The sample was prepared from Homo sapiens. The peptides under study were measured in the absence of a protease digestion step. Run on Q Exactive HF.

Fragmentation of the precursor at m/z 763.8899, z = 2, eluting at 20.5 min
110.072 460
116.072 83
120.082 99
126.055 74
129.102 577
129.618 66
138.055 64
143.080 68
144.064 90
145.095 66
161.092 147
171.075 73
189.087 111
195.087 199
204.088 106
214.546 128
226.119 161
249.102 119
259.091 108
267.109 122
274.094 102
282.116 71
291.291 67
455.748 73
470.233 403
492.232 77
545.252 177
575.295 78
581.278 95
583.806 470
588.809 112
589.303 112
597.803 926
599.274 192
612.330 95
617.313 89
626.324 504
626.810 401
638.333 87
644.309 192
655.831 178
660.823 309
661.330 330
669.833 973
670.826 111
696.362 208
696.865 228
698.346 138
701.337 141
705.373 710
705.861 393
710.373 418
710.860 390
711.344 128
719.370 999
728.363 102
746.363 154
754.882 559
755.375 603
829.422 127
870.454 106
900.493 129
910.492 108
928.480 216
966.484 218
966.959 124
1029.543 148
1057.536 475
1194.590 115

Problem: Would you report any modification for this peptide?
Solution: Yes, it bears cyclisation to pyroglutamate on the N-terminus.

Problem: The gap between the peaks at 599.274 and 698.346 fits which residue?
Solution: The residue mass of valine (V) is 99.068, which matches the gap of 99.072.

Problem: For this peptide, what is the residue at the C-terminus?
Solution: The residue is alanine (A).

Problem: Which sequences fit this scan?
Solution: [-17.0265]-QYNRVGKVEHGSVA, 0.99

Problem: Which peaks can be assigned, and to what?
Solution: y5 = 470.233, y6 = 599.274, y7 = 698.346, b4 = 545.252, b5 = 644.309, b6 = 701.337, b7 = 829.422, b8 = 928.480, b9 = 1057.536, b10 = 1194.590, b10++ = 597.803, b11++ = 626.324, b12++ = 669.833, b13++ = 719.370, y6-H2O = 581.278, b8-H2O = 910.492, b8-H2O++ = 455.748, b10-H2O++ = 588.809, b10-NH3++ = 589.303, b11-H2O++ = 617.313, b12-H2O++ = 660.823, b12-NH3++ = 661.330, b13-H2O++ = 710.373, b13-NH3++ = 710.860, a8 = 900.493, a9 = 1029.543, precursor-H2O++ = 754.882, precursor-NH3++ = 755.375, int(HG) = 195.087, int(EH-H2O) = 249.102, int(EH) = 267.109, int(HGS) = 282.116, Imm-H = 110.072

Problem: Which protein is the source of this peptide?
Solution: Talin-1 (TLN1, Q9Y490), residues 435 to 448.